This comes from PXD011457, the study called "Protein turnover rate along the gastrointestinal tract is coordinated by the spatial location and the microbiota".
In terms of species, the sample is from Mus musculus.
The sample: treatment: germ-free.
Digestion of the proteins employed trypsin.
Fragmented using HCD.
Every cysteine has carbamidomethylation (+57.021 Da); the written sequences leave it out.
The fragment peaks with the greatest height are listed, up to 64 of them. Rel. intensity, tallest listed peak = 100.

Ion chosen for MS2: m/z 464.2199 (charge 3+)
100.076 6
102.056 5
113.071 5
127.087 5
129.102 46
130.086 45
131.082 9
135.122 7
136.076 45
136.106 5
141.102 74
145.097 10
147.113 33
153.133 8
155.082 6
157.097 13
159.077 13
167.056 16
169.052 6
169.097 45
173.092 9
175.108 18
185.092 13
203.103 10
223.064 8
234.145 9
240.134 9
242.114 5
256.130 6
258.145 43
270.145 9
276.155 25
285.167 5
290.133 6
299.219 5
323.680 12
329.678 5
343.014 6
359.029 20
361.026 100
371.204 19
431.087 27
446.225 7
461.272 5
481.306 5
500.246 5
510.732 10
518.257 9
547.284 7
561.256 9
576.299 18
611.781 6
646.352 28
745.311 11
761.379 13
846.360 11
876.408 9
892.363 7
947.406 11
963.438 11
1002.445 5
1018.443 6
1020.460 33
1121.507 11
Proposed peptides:
1. PATTGSDDVRDEK (prob. 99%)
Chemical formula: C55H91N17O25; Precursor error: +0.5 ppm; Source protein: Glucose-6-phosphate 1-dehydrogenase X (G6pdx, Q00612); Residues: 276-288; Taxon: Mus musculus; Neutral mass: 1389.638 Da
Matched peaks:
102.056 E immonium
129.102 y1-H2O
130.086 y1-NH3
131.082 int. TG-CO
141.102 a2
145.097 int. AT-CO
147.113 y1
155.082 int. AT-H2O
159.077 int. TG
169.097 b2
173.092 int. AT
175.108 int. TT-CO
185.092 int. TT-H2O
203.103 int. TT
258.145 y2-H2O
270.145 b3
276.155 y2
323.680 y5²⁺
371.204 int. DVR
500.246 int. VRDE
510.732 y9²⁺
547.284 y4
561.256 y10²⁺
611.781 y11²⁺
646.352 y5
761.379 y6
876.408 y7
963.438 y8
1002.445 y9-H2O
1020.460 y9
1121.507 y10